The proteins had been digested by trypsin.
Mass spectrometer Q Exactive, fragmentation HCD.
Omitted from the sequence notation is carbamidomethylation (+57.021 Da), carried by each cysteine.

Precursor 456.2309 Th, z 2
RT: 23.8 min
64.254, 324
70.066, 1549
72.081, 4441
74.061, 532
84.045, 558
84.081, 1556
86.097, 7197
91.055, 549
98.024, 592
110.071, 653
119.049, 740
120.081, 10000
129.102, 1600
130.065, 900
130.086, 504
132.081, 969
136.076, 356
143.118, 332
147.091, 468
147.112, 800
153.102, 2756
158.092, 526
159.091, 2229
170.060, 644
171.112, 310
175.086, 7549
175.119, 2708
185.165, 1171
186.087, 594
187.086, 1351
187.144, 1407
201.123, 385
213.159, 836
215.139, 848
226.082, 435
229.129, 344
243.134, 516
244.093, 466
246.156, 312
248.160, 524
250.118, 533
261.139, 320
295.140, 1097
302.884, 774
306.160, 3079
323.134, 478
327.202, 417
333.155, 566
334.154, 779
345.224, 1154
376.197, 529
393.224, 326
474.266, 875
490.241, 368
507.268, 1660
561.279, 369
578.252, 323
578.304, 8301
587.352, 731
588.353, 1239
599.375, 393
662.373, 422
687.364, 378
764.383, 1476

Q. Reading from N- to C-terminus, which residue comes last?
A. It is arginine (R).

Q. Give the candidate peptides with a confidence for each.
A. {"FWANFAR": "99%"}

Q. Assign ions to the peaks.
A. 120.081 [immonium F], 158.092 [y1-17], 159.091 [immonium W], 175.119 [y1], 229.129 [y2-17], 246.156 [y2], 306.160 [a2], 333.155 [int. ANF], 334.154 [b2], 376.197 [y3-17], 393.224 [y3], 490.241 [y4-17], 507.268 [y4], 561.279 [y5-17], 578.304 [y5], 764.383 [y6]

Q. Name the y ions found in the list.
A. y1, y2, y3, y4, y5 and y6.

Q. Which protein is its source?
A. Liver carboxylesterase 1 (Ces1, Q8VCC2), residues 497 to 503 (not unique: other genes encoding it, 6).

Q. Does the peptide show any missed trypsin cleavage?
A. Zero.